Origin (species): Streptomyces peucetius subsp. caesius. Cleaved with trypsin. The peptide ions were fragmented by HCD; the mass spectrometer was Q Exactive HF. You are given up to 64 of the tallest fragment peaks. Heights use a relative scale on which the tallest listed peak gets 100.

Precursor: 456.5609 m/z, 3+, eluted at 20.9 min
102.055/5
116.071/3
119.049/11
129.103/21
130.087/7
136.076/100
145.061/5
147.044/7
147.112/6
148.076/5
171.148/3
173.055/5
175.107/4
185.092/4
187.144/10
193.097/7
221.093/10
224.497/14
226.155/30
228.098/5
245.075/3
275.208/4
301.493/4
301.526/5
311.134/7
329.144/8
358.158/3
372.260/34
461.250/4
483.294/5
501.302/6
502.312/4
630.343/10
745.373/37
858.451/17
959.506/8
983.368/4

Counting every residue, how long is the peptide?
12 residues in total.

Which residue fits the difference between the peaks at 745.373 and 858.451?
The residue matching the gap of 113.078 is leucine or isoleucine (L/I), residue mass 113.084.

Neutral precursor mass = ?
1366.661 Da = 3 × (m/z − 1.00728).

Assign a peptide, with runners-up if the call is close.
YGSTTIDEEPKK
Posterior probability: 0.99

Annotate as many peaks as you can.
102.055 -> immonium E, 129.103 -> y1-H2O, 130.087 -> y1-NH3, 136.076 -> immonium Y, 145.061 -> int. GS, 147.112 -> y1, 193.097 -> a2, 221.093 -> b2, 226.155 -> int. PK, 245.075 -> int. DE, 275.208 -> y2, 358.158 -> int. IDE, 372.260 -> y3, 483.294 -> y4-H2O, 501.302 -> y4, 630.343 -> y5, 745.373 -> y6, 858.451 -> y7, 959.506 -> y8

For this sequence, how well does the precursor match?
m/z (calc) = 456.5612; error = -0.6 ppm.